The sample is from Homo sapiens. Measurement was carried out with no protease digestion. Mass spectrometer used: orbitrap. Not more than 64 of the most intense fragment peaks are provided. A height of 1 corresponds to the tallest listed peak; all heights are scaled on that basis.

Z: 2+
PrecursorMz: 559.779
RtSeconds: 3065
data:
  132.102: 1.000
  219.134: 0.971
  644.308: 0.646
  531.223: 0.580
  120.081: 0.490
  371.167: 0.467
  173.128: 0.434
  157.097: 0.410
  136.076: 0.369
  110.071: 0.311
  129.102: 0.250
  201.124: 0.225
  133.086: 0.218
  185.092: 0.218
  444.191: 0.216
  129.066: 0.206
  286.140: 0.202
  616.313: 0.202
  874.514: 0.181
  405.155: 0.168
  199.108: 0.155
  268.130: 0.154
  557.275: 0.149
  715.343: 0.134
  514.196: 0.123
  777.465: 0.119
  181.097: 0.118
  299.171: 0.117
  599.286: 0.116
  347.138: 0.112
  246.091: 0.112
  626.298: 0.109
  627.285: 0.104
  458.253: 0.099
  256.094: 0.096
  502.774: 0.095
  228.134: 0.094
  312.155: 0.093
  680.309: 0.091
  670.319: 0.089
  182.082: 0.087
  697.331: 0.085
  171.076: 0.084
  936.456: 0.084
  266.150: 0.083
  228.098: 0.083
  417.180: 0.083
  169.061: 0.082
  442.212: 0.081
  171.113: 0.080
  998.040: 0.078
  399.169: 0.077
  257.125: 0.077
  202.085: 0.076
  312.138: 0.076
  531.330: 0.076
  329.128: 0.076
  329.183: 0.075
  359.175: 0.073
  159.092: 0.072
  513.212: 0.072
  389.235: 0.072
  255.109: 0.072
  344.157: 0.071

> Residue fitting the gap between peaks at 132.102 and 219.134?
The spacing of 87.032 matches serine (S), whose residue mass is 87.032.

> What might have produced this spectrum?
1) SPTMNLAGQSL (confidence 99%)

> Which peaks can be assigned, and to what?
internal AG 129.07
y(1)+ 132.10
a(2)+ 157.10
internal PT-CO 171.11
internal PT-H2O 181.10
b(2)+ 185.09
internal PT 199.11
y(2)-H2O+ 201.12
y(2)+ 219.13
internal NL 228.13
internal MN 246.09
internal AGQ 257.13
b(3)-H2O+ 268.13
b(3)+ 286.14
internal NLA 299.17
internal TMN-H2O 329.13
y(3)-H2O+ 329.18
internal AGQS 344.16
internal TMN 347.14
internal MNL 359.18
b(4)-H2O+ 399.17
b(4)+ 417.18
internal PTMN 444.19
b(5)-H2O+ 513.21
b(5)-NH3+ 514.20
b(5)+ 531.22
internal PTMNL 557.28
a(6)+ 616.31
b(6)-H2O+ 626.30
b(6)-NH3+ 627.29
b(6)+ 644.31
b(7)-H2O+ 697.33
b(7)+ 715.34

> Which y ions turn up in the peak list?
y1 and y2.

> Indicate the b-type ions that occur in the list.
b2, b3, b4, b5, b6 and b7.